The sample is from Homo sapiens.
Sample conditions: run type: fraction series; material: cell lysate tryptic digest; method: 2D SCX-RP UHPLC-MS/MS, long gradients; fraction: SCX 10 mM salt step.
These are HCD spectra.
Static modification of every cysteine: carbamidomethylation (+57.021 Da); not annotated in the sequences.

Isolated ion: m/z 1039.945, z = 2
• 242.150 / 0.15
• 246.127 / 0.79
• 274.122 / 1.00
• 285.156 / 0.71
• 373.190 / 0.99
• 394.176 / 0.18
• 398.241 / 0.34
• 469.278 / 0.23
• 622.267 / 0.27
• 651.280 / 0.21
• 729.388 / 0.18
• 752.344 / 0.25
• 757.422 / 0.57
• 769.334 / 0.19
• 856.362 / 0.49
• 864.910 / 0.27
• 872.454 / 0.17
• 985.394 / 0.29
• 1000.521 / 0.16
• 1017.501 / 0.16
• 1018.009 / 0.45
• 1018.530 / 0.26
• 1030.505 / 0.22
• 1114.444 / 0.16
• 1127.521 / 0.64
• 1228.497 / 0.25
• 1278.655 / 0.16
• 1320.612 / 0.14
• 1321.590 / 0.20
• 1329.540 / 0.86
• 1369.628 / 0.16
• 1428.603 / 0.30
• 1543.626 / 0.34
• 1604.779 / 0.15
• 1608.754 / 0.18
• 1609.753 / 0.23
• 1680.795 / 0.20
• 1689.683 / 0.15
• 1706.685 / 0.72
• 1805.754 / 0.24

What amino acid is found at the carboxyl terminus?
Lysine (K)

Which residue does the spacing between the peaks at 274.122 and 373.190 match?
The residue mass of valine (V) is 99.068, which matches the gap of 99.068.

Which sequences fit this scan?
#1 CLVYDVTNEESFNNCSK | 99%

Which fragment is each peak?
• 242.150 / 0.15 ?
• 246.127 / 0.79 a(2)
• 274.122 / 1.00 b(2)
• 285.156 / 0.71 ?
• 373.190 / 0.99 b(3)
• 394.176 / 0.18 y(3)
• 398.241 / 0.34 ?
• 469.278 / 0.23 ?
• 622.267 / 0.27 y(5)
• 651.280 / 0.21 b(5)
• 729.388 / 0.18 ?
• 752.344 / 0.25 ?
• 757.422 / 0.57 ?
• 769.334 / 0.19 y(6)
• 856.362 / 0.49 y(7)
• 864.910 / 0.27 ?
• 872.454 / 0.17 ?
• 985.394 / 0.29 y(8)
• 1000.521 / 0.16 ?
• 1017.501 / 0.16 ?
• 1018.009 / 0.45 ?
• 1018.530 / 0.26 ?
• 1030.505 / 0.22 ?
• 1114.444 / 0.16 y(9)
• 1127.521 / 0.64 ?
• 1228.497 / 0.25 y(10)
• 1278.655 / 0.16 ?
• 1320.612 / 0.14 ?
• 1321.590 / 0.20 ?
• 1329.540 / 0.86 y(11)
• 1369.628 / 0.16 ?
• 1428.603 / 0.30 y(12)
• 1543.626 / 0.34 y(13)
• 1604.779 / 0.15 ?
• 1608.754 / 0.18 ?
• 1609.753 / 0.23 ?
• 1680.795 / 0.20 ?
• 1689.683 / 0.15 y(14)-NH3
• 1706.685 / 0.72 y(14)
• 1805.754 / 0.24 y(15)

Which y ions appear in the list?
y3, y5, y6, y7, y8, y9, y10, y11, y12, y13, y14 and y15.